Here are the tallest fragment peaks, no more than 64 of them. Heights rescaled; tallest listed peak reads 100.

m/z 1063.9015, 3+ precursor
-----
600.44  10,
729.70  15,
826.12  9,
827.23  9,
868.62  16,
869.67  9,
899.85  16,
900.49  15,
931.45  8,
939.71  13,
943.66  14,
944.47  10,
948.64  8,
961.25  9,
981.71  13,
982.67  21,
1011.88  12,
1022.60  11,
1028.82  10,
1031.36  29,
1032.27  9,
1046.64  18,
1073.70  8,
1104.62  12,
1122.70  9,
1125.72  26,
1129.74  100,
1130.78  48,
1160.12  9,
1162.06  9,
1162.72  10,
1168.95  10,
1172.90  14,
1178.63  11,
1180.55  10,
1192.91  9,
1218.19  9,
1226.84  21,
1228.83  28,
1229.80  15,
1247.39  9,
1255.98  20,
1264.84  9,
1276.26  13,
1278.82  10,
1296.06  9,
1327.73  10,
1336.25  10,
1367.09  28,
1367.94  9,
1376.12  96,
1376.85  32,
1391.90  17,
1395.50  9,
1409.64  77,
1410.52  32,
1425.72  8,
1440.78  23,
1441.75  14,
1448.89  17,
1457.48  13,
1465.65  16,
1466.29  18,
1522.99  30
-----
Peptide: IINVPFAIADATTLTEAGYVGEDVENILLK (50%); LLNVPFAIADATTLTEAGYVGEDVENILLK (50%)
Ions assigned under the best match:
m/z 1129.74: y10
m/z 1376.12: y26++
m/z 1409.64: b27++
m/z 1130.78: y10 isotope
m/z 1031.36: b20++
m/z 1228.83: y11
m/z 1125.72: b11
m/z 1226.84: b12
m/z 982.67: y18++
m/z 1448.89: y13
m/z 1391.90: y12
m/z 868.62: b8
m/z 729.70: y6
m/z 1229.80: y11 isotope
m/z 943.66: y8
m/z 1172.90: b23-H2O++
m/z 981.71: b19++
m/z 939.71: b9
m/z 944.47: y8 isotope
m/z 600.44: y5
m/z 827.23: b16-H2O++
m/z 1218.19: y23++
m/z 869.67: b8 isotope
m/z 1162.06: y22++
m/z 1296.06: b25++

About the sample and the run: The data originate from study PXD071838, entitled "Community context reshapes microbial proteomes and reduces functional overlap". The enzyme used for digestion was trypsin. Fragmentation was carried out by CID. The fragment scans are low resolution (about ±0.5 m/z).